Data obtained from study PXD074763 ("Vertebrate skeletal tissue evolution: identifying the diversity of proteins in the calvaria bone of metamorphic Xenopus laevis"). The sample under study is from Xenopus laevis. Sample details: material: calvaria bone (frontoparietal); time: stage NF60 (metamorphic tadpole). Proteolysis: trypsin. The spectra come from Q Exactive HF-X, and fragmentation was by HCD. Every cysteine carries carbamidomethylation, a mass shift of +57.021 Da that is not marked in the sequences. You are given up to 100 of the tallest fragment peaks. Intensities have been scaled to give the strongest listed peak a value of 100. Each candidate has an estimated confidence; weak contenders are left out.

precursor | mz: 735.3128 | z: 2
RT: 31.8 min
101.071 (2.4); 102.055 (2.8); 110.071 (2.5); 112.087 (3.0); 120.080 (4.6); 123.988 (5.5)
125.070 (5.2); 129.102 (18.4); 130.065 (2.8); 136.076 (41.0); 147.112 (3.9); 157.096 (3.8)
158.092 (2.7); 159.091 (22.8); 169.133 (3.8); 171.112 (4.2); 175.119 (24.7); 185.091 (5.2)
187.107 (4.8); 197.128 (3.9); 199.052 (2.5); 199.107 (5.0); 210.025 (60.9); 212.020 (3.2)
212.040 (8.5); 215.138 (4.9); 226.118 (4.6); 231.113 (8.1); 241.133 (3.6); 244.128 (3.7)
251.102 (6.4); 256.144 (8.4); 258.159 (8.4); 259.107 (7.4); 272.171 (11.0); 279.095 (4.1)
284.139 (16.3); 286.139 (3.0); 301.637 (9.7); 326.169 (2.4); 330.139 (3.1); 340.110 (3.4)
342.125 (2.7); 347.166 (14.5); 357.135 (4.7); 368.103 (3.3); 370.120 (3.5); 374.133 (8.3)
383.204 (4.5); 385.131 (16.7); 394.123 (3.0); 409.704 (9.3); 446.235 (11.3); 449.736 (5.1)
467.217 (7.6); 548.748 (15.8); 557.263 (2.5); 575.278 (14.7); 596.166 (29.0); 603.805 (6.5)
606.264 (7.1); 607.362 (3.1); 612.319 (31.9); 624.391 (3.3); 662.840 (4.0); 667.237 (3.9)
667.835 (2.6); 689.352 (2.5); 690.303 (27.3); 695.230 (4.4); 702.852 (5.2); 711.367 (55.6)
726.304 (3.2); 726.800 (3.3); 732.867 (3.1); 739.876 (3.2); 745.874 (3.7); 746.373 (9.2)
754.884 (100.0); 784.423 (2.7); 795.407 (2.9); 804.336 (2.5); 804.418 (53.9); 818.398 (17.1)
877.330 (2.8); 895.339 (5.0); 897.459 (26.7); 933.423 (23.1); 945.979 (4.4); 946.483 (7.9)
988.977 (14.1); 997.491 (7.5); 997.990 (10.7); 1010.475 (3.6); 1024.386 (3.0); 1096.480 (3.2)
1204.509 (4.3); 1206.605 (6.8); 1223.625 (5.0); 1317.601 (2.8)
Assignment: [Gln->pyro-Glu]-QFDYDKDEVGDR (prob. 0.99)
Mods: cyclisation to pyroglutamate on the N-terminus
Elemental formula: C63H88N16O25
Calculated mass: 1468.6107 Da
Share of listed intensity explained: 28%
Bond coverage: 9 of 11
Residues the ladder does not order: Q1-F2, G10-D11
What each peak is: 101.07 [imm Q], 102.06 [imm E], 112.09 [imm R-NH3], 120.08 [imm F], 136.08 [imm Y], 158.09 [y1-NH3], 175.12 [y1], 231.11 [a2], 259.11 [b2], 286.14 [int(EVG)], 330.14 [y3-NH3], 347.17 [y3], 374.13 [b3], 394.12 [int(DYD)], 409.70 [y7^2], 446.24 [y4], 467.22 [y8^2], 548.75 [y9^2], 557.26 [y5-H2O], 575.28 [y5], 606.26 [y10^2], 690.30 [y6], 726.30 [prec-H2O^2], 726.80 [prec-NH3^2], 818.40 [y7], 877.33 [b7-H2O], 895.34 [b7], 933.42 [y8], 1024.39 [b8], 1096.48 [y9]